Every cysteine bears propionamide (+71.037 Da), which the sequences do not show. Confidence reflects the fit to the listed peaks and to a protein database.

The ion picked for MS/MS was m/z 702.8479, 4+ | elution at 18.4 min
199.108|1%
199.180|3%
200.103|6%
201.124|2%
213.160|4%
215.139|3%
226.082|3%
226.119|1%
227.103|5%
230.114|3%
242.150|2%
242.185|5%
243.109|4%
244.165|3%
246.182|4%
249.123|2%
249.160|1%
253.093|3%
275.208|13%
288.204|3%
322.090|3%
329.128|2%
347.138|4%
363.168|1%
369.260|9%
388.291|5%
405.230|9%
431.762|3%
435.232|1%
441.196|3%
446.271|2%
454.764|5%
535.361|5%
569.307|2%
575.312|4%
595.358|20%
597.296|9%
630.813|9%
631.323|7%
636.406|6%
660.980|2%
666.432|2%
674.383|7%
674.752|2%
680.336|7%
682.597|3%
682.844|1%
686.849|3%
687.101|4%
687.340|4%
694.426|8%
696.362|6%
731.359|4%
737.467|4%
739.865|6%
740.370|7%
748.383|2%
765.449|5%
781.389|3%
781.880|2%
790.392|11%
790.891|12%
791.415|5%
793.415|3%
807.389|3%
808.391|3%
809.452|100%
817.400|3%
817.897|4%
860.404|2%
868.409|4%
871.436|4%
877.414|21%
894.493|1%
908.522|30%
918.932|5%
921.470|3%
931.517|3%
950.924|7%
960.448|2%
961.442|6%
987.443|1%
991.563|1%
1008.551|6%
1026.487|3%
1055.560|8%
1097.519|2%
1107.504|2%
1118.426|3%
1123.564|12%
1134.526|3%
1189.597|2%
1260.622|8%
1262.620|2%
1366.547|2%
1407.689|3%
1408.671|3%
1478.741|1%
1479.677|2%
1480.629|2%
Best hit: LVRPEVDVM[+15.9949]CTAFHDNEETFLKK
Est. probability: 99%
Could also be: nothing close
Molecular formula: C123H194N32O39S2 | Intensity explained: 69% | Bond coverage: 18 of 22 | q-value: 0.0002 | Protein's organism: Homo sapiens | Neutral mass: 2807.362 Da | Stretches of unproven order: L1-V2, P4-E5, D15-N16
Assigned peaks: internal PE-CO 199.11, b2 213.16, internal PE 227.10, internal LK 242.19, internal TF 249.12, internal HD 253.09, y2 275.21, internal M[+15.9949]C 322.09, internal CTA-H2O 329.13, internal CTA 347.14, b3 369.26, y3 388.29, b7^2 405.23, internal PEVD 441.20, b8^2 454.76, y4 535.36, b5 595.36, y10^2 630.81, y5 636.41, a6 666.43, precursor-CH4SO^4 686.85, precursor-CH4SO^4 13C 687.10, b6 694.43, y12-NH3^2 731.36, y12^2 739.87, y12^2 13C 740.37, y6 765.45, y13-H2O^2 781.39, y13-NH3^2 781.88, y13^2 790.39, y13^2 13C 790.89, b7 809.45, y14-H2O^2 868.41, y14^2 877.41, y7 894.49, b8 908.52, y15-CH4SO^2 918.93, y15^2 950.92, b9-CH4SO 991.56, b9 1055.56, y18^2 1107.50, y9 1123.56, y10 1260.62, y11 1407.69, y12 1478.74

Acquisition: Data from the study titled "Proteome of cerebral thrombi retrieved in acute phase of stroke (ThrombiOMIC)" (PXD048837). Derived from Homo sapiens. Recorded for this sample: material: cerebral thrombus; clinical group: acute ischemic stroke with large vessel occlusion; treatment: mechanical thrombectomy; extract: gel portion 130-40 kDa, in-gel tryptic digest. The enzyme used for digestion was trypsin. The instrument in this experiment was Q Exactive; ions were fragmented by HCD.